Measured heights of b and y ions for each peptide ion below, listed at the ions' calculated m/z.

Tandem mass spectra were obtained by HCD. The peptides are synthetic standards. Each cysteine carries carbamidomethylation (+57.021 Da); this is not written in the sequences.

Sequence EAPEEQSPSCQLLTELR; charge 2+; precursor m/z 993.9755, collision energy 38
175.119 210 y1+
201.087 50 b2+
288.203 300 y2+
417.246 120 y3+
518.293 190 y4+
608.821 50 y10++
631.377 190 y5+
652.337 20 y11++
744.461 140 y6+
872.520 100 y7+
1032.551 80 y8+
1119.583 160 y9+
1216.635 999 y10+
1303.667 490 y11+
1431.726 140 y12+
1560.769 60 y13+

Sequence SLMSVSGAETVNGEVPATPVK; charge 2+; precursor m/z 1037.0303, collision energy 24
147.113 40 y1+
201.123 80 b2+
332.164 60 b3+
343.234 400 y3+
419.196 100 b4+
444.282 110 y4+
515.319 20 y5+
518.264 50 b5+
605.296 60 b6+
612.372 999 y6+
711.440 130 y7+
733.355 40 b8+
778.402 20 y16++
827.936 20 y17++
840.483 30 y8+
862.398 50 b9+
871.452 20 y18++
897.504 150 y9+
936.972 20 y19++
963.445 40 b10+
1011.547 320 y10+
1062.514 20 b11+
1110.615 130 y11+
1176.557 20 b12+
1211.663 190 y12+
1233.578 10 b13+
1340.706 190 y13+
1362.621 30 b14+
1411.743 80 y14+
1461.689 70 b15+
1468.764 190 y15+
1555.796 350 y16+
1654.865 30 y17+
1730.827 20 b18+
1741.897 30 y18+

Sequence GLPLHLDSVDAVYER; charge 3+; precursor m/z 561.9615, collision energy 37
171.113 270 b2+
175.119 490 y1+
304.162 190 y2+
467.225 999 y3+
518.309 60 b5+
566.293 529 y4+
631.393 60 b6+
637.330 729 y5+
652.318 410 y11++
752.357 879 y6+
757.386 90 y13++
833.452 120 b8+
851.426 100 y7+
938.458 270 y8+
1047.547 70 b10+
1053.485 539 y9+
1118.584 60 b11+
1166.569 430 y10+
1303.628 60 y11+